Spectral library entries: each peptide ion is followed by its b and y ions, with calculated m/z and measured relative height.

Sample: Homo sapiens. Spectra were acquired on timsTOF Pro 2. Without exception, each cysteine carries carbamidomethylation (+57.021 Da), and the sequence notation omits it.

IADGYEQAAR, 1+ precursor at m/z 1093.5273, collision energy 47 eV
445.25 56 y(4)
737.36 56 y(6)
777.34 100 b(7)
794.38 41 y(7)
848.38 62 b(8)
909.41 55 y(8)

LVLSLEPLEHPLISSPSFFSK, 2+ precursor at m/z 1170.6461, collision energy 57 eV
381.21 100 y(3)
526.36 63 b(5)
528.28 75 y(4)
655.40 42 b(6)
712.37 69 y(6)
799.40 67 y(7)
886.43 52 y(8)
994.58 81 b(9)
999.51 54 y(9)
1209.65 66 y(11)
1346.71 64 y(12)
1454.86 19 b(13)
1685.89 26 y(15)

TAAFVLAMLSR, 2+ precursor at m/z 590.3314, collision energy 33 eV
244.13 22 b(3)
391.20 27 b(4)
506.28 20 y(4)
577.31 22 y(5)
690.40 100 y(6)
789.47 21 y(7)
936.53 32 y(8)
1007.57 31 y(9)

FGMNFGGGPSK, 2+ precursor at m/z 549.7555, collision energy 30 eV
502.26 48 y(6)
649.33 100 y(7)
763.37 47 y(8)
894.41 23 y(9)
951.44 36 y(10)

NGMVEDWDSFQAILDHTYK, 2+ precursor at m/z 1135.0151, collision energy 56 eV
303.11 62 b(3)
310.18 27 y(2)
402.18 54 b(4)
411.22 57 y(3)
531.22 27 b(5)
548.28 82 y(4)
646.25 68 b(6)
663.31 86 y(5)
776.39 56 y(6)
832.33 64 b(7)
889.48 27 y(7)
947.36 100 b(8)
960.51 38 y(8)
1034.39 43 b(9)
1088.57 48 y(9)
1235.64 17 y(10)
1322.67 36 y(11)
1437.70 39 y(12)

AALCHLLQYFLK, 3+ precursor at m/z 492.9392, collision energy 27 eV
260.20 100 y(2)
531.31 68 y(8)++
570.33 51 y(4)
667.87 82 y(10)++
698.39 31 y(5)
703.39 62 y(11)++
779.42 85 b(7)
811.47 29 y(6)
1061.61 84 y(8)

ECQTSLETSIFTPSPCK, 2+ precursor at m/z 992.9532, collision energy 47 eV
307.14 58 y(2)
404.20 100 y(3)
418.14 84 b(3)
491.23 63 y(4)
519.19 93 b(4)
588.28 63 y(5)
606.22 53 b(5)
689.33 49 y(6)
719.30 63 b(6)
836.40 95 y(7)
848.35 39 b(7)
949.48 44 y(8)
1036.43 44 b(9)
1036.51 74 y(9)
1137.56 65 y(10)
1266.60 56 y(11)
1466.72 32 y(13)
1567.77 36 y(14)

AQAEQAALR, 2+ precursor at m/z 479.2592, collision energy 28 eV
271.14 23 b(3)
359.24 10 y(3)
400.18 17 b(4)
430.28 15 y(4)
558.34 46 y(5)
670.32 33 b(7)
687.38 25 y(6)
758.42 100 y(7)

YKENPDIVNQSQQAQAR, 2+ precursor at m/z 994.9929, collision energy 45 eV
421.21 85 b(3)
445.25 92 y(4)
535.25 100 b(4)
573.31 74 y(5)
747.33 87 b(6)
788.40 98 y(7)
860.41 62 b(7)
916.46 91 y(8)
959.48 51 b(8)
1030.50 53 y(9)
1129.57 86 y(10)
1242.65 51 y(11)
1357.68 62 y(12)
1454.73 49 y(13)